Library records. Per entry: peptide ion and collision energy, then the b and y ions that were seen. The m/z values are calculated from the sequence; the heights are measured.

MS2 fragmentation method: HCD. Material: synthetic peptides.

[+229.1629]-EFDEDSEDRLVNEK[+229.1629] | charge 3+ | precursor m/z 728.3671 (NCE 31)
359.213:13% [b1]
376.276:18% [y1]
416.260:3% [y5^2+]
494.311:54% [y6^2+]
505.318:5% [y2]
506.281:3% [b2]
551.825:44% [y7^2+]
619.361:28% [y3]
621.308:31% [b3]
659.862:100% [y9^2+]
676.794:15% [b9^2+]
717.375:15% [y10^2+]
718.430:13% [y4]
733.336:3% [b10^2+]
750.351:8% [b4]
781.897:49% [y11^2+]
831.514:13% [y5]
839.410:8% [y12^2+]
865.378:59% [b5]
904.413:10% [b13^2+]
912.944:23% [y13^2+]
952.410:8% [b6]
1081.452:18% [b7]
1196.479:15% [b8]

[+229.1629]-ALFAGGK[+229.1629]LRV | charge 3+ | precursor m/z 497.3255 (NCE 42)
118.086:4% [y1]
274.187:4% [y2]
301.207:67% [b1]
387.271:2% [y3]
414.291:100% [b2]
429.790:5% [y6^2+]
465.308:10% [y7^2+]
538.843:22% [y8^2+]
552.352:53% [b7^2+]
561.360:76% [b3]
595.385:32% [y9^2+]
608.895:29% [b8^2+]
632.397:17% [b4]
689.418:7% [b5]
746.440:7% [b6]
801.551:4% [y5]
858.572:13% [y6]
929.609:17% [y7]
1076.678:22% [y8]
1103.698:4% [b7]
1189.762:3% [y9]

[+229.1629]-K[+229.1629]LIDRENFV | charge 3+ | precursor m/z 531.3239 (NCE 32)
118.086:15% [y1]
265.155:19% [y2]
294.218:39% [b1^2+]
350.760:30% [b2^2+]
407.302:35% [b3^2+]
464.815:100% [b4^2+]
542.866:6% [b5^2+]
607.387:4% [b6^2+]
664.341:22% [y5]
737.943:9% [b8^2+]
779.368:9% [y6]
892.452:8% [y7]
1005.536:14% [y8]

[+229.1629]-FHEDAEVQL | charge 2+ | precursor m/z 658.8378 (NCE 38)
132.102:5% [y1]
260.160:9% [y2]
377.239:9% [b1]
379.687:99% [b4^2+]
415.206:79% [b5^2+]
470.722:10% [y8^2+]
479.727:100% [b6^2+]
514.298:17% [b2]
529.261:8% [b7^2+]
643.340:11% [b3]
758.367:29% [b4]
829.404:22% [b5]
940.437:1% [y8]
958.447:58% [b6]
1057.515:12% [b7]

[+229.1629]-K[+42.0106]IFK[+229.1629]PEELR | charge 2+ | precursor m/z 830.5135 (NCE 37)
175.119:55% [y1]
288.203:77% [y2]
400.276:100% [b1]
417.246:24% [y3]
500.803:4% [y6^2+]
509.347:16% [b4^2+]
513.360:38% [b2]
546.288:2% [y4]
574.337:4% [y7^2+]
622.394:12% [b6^2+]
630.879:8% [y8^2+]
643.341:39% [y5]
660.428:23% [b3]
686.916:16% [b7^2+]
743.458:10% [b8^2+]
1000.599:11% [y6]
1017.686:20% [b4]
1147.667:26% [y7]
1243.781:8% [b6]
1260.751:27% [y8]
1372.824:10% [b7]

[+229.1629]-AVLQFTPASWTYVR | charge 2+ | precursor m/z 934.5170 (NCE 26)
175.119:41% [y1]
274.187:4% [y2]
301.207:67% [b1]
400.276:100% [b2]
437.251:5% [y3]
513.360:76% [b3]
538.298:8% [y4]
641.418:78% [b4]
724.378:4% [y5]
788.487:51% [b5]
811.410:6% [y6]
889.534:83% [b6]
979.500:75% [y8]
1080.547:40% [y9]
1144.656:10% [b9]
1227.616:49% [y10]
1330.736:3% [b10]
1355.674:43% [y11]
1468.758:43% [y12]
1567.827:20% [y13]
1594.847:4% [b12]
1693.915:8% [b13]

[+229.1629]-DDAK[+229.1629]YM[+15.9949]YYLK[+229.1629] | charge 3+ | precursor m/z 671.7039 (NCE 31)
345.197:27% [b1]
376.276:54% [y1]
444.763:30% [b4^2+]
460.224:100% [b2]
489.360:40% [y2]
526.295:45% [b5^2+]
531.261:9% [b3]
599.813:38% [b6^2+]
652.423:43% [y3]
681.344:26% [b7^2+]
741.925:7% [y7^2+]
762.876:33% [b8^2+]
777.444:73% [y8^2+]
815.486:38% [y4]
819.418:27% [b9^2+]
834.957:23% [y9^2+]
888.519:12% [b4]
962.522:7% [y5]
1051.582:4% [b5]
1125.585:7% [y6]
1637.829:5% [b9]

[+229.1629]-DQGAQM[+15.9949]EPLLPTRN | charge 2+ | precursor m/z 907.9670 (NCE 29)
133.061:2% [y1]
289.162:5% [y2]
345.197:100% [b1]
390.210:3% [y3]
473.256:29% [b2]
487.262:75% [y4]
530.277:20% [b3]
600.346:15% [y5]
601.314:29% [b4]
713.430:3% [y6]
729.373:32% [b5]
810.483:70% [y7]
841.940:10% [b13^2+]
939.526:7% [y8]
1005.451:16% [b7]
1086.561:2% [y9]
1215.588:6% [b9]
1328.672:8% [b10]
1342.678:3% [y12]
1470.737:3% [y13]